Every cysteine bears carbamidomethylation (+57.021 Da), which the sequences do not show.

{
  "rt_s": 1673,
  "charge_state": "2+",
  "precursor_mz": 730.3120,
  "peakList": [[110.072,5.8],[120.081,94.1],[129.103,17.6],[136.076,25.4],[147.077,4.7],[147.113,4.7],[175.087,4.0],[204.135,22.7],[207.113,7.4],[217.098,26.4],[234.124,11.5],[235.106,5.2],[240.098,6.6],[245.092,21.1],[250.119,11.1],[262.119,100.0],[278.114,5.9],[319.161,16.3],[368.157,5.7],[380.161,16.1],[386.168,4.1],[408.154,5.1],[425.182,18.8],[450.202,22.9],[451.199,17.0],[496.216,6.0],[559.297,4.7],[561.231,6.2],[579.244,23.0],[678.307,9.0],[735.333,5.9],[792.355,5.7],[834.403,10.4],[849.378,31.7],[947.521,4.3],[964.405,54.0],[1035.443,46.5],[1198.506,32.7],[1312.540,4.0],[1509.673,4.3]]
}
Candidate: FNYADGNVEMN(deam)GK (99%)
Modified residues: deamidation on N11
Formula: C62H90N16O23S
Monoisotopic mass: 1458.6085 Da
Mass error: +0.6 ppm
Matched intensity: 84%
Cleavages seen: 12 of 12
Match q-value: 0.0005
Protein match: DUF945 family protein (GPY51_03915, A0A6L9JGS7)
Residues: 456-468
Protein's organism: Photorhabdus laumondii
Ion assignments:
262.119: b2
120.081: immonium F
964.405: y9
1035.443: y10
1198.506: y11
849.378: y8
136.076: immonium Y
579.244: y5
450.202: y4
204.135: y2
245.092: b2-NH3
425.182: b3
129.103: y1-H2O
319.161: y3
234.124: a2
250.119: int(NY-CO)
678.307: y6
207.113: int(YA-CO)
561.231: y5-H2O
496.216: b4
278.114: int(NY)
792.355: y7
235.106: int(YA)
408.154: b3-NH3
147.113: y1
386.168: int(DGNV)
1312.540: y12

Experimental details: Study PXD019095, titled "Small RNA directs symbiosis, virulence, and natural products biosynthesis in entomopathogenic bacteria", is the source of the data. The sample was prepared from Photorhabdus laumondii. The study examines how the Hfq-dependent small RNA ArcZ controls specialized metabolite production in entomopathogenic bacteria by base-pairing with the mRNA of the repressor HexA. Label-free proteomics of bacterial cell pellets was used alongside transcriptomics to describe the regulon. Enzyme: trypsin. Data acquired on Q Exactive.